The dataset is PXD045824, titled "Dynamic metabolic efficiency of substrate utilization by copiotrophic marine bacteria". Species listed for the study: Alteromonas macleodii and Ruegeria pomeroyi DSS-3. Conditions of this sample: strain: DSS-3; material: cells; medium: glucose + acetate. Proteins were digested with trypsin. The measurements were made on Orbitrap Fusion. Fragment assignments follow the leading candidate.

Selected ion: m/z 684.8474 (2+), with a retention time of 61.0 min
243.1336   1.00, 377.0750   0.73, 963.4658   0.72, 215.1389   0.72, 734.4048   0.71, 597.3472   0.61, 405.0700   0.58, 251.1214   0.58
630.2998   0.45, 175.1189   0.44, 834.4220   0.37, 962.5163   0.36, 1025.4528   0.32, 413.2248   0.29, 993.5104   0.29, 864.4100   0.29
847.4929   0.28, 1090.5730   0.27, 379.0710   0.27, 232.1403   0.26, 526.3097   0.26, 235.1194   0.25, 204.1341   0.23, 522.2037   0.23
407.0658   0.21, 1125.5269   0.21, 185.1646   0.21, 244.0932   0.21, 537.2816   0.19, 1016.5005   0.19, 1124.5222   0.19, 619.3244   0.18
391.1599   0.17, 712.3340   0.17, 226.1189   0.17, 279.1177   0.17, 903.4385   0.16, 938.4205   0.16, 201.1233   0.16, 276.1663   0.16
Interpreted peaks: y1 (175.1189), a2 (251.1214), y2 (276.1663), b2 (279.1177), internal FQD (391.1599), y3 (413.2248), b4 (522.2037), y4 (526.3097), y9-NH3++ (537.2816), y5 (597.3472), y10++ (619.3244), y6 (734.4048), y7 (847.4929), y8 (962.5163), y9 (1090.5730)
Peptide call: MFQDLHALHTR
Reliability: high
Modifications: none | Chemical formula: C60H93N19O16S | Monoisotopic mass: 1367.6768 Da | Precursor mass error: +2.5 ppm | Intensity explained: 37% | Bond coverage: 10 of 10 | From protein: Glucose-6-phosphate isomerase (pgi, Q5LRS9) | Protein's organism: Ruegeria pomeroyi | Observed mass: 1367.680 Da | Order not shown by the fragments: none